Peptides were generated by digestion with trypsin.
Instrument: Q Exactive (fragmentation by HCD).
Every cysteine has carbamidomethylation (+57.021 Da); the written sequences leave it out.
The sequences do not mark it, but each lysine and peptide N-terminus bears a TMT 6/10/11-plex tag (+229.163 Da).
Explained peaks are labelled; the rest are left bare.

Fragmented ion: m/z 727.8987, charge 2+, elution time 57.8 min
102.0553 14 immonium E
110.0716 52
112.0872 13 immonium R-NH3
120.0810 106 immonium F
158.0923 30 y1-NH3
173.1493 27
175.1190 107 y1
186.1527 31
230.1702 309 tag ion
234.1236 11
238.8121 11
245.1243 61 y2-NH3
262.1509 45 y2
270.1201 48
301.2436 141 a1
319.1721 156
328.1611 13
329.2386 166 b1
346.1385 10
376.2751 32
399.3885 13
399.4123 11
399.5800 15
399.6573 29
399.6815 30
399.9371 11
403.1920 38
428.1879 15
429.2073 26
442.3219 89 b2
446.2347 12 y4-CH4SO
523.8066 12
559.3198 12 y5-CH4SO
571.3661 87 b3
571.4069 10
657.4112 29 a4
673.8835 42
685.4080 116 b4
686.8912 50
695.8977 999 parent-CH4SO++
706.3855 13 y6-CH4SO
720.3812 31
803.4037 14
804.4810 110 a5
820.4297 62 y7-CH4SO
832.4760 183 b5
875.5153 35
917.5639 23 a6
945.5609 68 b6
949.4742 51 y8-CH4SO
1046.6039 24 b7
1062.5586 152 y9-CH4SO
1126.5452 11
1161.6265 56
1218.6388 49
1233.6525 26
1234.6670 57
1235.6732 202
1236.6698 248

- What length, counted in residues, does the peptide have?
  Residue count: 10.

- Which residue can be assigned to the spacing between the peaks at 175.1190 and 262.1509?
  Spacing 87.0319 -> serine (S), residue mass 87.0320.

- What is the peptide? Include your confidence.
  VLENFLTM[Oxidation]SR
Confidence: firm, 99%